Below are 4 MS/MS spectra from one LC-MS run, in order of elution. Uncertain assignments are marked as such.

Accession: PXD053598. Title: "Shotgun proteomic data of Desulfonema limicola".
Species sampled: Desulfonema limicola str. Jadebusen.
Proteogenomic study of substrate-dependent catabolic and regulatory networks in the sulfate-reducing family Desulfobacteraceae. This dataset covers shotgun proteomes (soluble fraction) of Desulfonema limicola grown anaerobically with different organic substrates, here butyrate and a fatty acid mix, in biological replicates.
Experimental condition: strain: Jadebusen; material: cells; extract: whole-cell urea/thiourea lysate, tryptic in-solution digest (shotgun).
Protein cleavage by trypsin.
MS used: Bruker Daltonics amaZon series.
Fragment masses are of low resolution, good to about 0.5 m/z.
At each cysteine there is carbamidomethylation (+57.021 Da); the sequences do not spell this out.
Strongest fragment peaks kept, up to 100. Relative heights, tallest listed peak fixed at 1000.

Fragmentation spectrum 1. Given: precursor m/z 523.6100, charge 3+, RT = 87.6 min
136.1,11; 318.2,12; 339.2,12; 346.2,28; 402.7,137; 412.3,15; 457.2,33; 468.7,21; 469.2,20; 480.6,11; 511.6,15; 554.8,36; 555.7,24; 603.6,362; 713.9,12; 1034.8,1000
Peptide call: no reliable match

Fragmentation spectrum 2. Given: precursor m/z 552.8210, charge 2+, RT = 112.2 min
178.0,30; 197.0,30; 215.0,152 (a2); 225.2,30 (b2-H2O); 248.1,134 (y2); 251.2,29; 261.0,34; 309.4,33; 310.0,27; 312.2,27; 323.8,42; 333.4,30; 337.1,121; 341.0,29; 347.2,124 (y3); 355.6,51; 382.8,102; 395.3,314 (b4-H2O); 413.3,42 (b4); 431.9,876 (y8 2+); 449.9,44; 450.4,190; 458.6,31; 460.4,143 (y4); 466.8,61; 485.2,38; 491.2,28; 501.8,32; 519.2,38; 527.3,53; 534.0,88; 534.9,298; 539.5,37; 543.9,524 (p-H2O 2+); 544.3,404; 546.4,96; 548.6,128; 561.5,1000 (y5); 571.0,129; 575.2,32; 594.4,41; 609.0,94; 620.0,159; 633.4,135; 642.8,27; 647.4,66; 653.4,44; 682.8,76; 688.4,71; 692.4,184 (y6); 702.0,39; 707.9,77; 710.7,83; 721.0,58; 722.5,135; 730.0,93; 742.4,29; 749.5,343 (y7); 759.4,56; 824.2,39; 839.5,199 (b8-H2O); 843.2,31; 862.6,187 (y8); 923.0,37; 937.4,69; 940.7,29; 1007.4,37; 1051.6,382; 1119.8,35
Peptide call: EILGMTLVTK (prob. 0.98)
Modifications: none; Mass error: +1.3 ppm

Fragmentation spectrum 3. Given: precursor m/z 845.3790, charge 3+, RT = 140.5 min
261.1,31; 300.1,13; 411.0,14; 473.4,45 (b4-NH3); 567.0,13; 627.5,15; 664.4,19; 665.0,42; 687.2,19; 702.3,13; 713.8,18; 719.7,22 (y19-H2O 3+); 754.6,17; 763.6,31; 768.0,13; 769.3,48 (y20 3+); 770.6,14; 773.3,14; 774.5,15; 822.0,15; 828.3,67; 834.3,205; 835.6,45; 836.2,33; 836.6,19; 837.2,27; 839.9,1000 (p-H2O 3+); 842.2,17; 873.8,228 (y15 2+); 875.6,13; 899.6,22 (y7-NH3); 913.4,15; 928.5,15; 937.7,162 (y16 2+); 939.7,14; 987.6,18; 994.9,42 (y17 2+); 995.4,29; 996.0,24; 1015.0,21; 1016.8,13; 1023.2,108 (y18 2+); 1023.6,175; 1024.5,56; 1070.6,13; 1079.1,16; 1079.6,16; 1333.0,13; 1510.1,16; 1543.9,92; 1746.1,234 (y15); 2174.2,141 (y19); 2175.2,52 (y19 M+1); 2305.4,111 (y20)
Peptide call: QTMEGNQPDMASLSQELQHYVK (prob. 0.90)
Modifications: none; Mass error: -16.8 ppm

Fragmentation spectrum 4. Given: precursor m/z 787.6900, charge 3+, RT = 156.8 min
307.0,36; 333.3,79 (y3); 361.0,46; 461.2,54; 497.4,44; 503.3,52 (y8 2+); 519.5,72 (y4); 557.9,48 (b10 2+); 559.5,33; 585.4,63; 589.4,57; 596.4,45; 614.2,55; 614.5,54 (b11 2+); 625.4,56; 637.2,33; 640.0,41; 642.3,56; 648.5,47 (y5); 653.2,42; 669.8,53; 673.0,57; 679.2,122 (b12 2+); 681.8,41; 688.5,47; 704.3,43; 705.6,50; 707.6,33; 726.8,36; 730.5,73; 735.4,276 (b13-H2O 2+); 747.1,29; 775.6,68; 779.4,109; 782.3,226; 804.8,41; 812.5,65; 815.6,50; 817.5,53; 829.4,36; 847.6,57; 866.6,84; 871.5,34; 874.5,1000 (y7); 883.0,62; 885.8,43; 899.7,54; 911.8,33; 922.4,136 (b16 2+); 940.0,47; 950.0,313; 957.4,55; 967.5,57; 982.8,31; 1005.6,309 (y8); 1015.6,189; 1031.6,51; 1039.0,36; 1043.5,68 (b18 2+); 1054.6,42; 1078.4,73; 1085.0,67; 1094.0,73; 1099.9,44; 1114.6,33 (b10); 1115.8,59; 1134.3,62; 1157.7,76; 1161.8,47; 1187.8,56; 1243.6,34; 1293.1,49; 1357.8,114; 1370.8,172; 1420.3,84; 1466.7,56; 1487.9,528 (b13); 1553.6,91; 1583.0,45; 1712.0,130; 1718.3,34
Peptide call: AEKPDMITLDLEMPEEWGTR (prob. 0.95)
Modifications: none; Mass error: -23.1 ppm